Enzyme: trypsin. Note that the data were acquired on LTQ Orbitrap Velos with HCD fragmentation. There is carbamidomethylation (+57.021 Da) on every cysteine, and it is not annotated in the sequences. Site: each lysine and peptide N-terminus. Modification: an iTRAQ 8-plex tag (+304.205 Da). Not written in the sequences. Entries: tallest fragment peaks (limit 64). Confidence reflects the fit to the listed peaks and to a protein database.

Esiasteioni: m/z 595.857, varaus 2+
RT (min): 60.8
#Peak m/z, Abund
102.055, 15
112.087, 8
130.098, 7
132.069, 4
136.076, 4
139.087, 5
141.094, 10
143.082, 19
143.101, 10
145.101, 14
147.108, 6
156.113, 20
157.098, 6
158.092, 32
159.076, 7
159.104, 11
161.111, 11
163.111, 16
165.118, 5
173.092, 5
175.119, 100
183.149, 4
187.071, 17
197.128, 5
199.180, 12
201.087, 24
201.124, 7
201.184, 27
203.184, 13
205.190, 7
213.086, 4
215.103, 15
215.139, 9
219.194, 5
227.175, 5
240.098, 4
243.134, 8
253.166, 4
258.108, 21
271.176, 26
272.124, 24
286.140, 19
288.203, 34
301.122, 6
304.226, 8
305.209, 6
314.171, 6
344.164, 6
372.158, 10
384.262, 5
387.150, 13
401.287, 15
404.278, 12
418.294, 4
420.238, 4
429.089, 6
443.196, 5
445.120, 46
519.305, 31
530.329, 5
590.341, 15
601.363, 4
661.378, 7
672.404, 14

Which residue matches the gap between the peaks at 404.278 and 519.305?
The separation is 115.027, consistent with aspartate (D) at residue mass 115.027.

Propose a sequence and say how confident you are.
VDAAELLR
Conf.: near certain, 99%
Next best: n/a

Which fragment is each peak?
imm. E = 102.055, imm. R-NH3 = 112.087, y1-NH3+ = 158.092, y1+ = 175.119, DAA internal = 258.108, y2-NH3+ = 271.176, AAE internal = 272.124, y2+ = 288.203, whole tag = 305.209, AEL internal = 314.171, y3-NH3+ = 384.262, DAAE internal = 387.150, y3+ = 401.287, b1+ = 404.278, b2+ = 519.305, y4+ = 530.329, b3+ = 590.341, y5+ = 601.363, b4+ = 661.378, y6+ = 672.404

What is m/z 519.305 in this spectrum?
The peak at m/z 519.305 belongs to b2+, i.e. the first 2 residues (VD), charge 1+.

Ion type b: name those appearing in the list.
b1, b2, b3 and b4.

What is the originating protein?
Nucleoporin 160 (Nup160, D3ZBL6, Rattus norvegicus), residues 1302 to 1309.

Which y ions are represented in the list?
y1, y2, y3, y4, y5 and y6.